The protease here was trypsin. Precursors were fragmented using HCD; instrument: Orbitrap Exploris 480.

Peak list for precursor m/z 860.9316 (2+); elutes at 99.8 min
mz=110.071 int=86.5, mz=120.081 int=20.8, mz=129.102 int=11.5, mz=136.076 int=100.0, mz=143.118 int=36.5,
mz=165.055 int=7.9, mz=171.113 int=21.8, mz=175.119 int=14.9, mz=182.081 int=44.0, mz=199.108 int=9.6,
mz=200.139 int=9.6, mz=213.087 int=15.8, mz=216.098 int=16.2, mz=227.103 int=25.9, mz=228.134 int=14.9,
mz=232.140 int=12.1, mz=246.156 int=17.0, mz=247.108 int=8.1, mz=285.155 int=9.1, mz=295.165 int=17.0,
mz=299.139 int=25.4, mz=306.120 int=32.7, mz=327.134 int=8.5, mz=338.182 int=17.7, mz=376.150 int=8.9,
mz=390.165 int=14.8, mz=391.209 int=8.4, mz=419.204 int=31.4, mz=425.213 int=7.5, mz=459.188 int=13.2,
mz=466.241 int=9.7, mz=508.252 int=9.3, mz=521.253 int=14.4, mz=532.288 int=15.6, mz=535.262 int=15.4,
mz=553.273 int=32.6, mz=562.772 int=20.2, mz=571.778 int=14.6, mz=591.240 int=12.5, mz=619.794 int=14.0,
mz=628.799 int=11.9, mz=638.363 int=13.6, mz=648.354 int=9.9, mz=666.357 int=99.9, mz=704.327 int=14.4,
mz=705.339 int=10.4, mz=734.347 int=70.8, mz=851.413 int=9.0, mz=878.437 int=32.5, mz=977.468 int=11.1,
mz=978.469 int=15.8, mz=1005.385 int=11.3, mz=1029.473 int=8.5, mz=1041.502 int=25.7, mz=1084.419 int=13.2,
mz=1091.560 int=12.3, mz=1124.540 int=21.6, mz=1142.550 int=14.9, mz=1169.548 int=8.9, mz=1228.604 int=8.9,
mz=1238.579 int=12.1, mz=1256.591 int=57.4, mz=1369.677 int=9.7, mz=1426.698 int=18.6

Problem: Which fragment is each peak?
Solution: 182.081 [y1]; 295.165 [y2]; 338.182 [b3]; 425.213 [b4]; 553.273 [b5]; 666.357 [b6]; 878.437 [b8]; 1041.502 [b9]; 521.253 [b9^2]; 1142.550 [b10]; 571.778 [b10^2]; 1256.591 [b11]; 628.799 [b11^2]; 1369.677 [b12]; 1426.698 [b13]; 535.262 [b5-H2O]; 1124.540 [b10-H2O]; 562.772 [b10-H2O^2]; 1238.579 [b11-H2O]; 619.794 [b11-H2O^2]; 705.339 [b13-NH3^2]; 638.363 [a6]; 1228.604 [a11]; 143.118 [int. IG-CO]; 171.113 [int. IG]; 200.139 [int. NI-CO]; 213.087 [int. PD]; 216.098 [int. SQ]; 228.134 [int. NI]; 285.155 [int. NIG]; 376.150 [int. PDY]; 466.241 [int. IHSQ]; 591.240 [int. PDYTN]; 704.327 [int. PDYTNI]; 110.071 [immonium H]; 136.076 [immonium Y]

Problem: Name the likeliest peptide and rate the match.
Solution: SIHSQLPDYTNIGLY (secure)

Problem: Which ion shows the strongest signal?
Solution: What appears at m/z 136.076 is immonium Y, namely the immonium ion of tyrosine.

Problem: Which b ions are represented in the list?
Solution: b3, b4, b5, b6, b8, b9, b10, b11, b12 and b13.

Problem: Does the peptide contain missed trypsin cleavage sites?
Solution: No missed sites.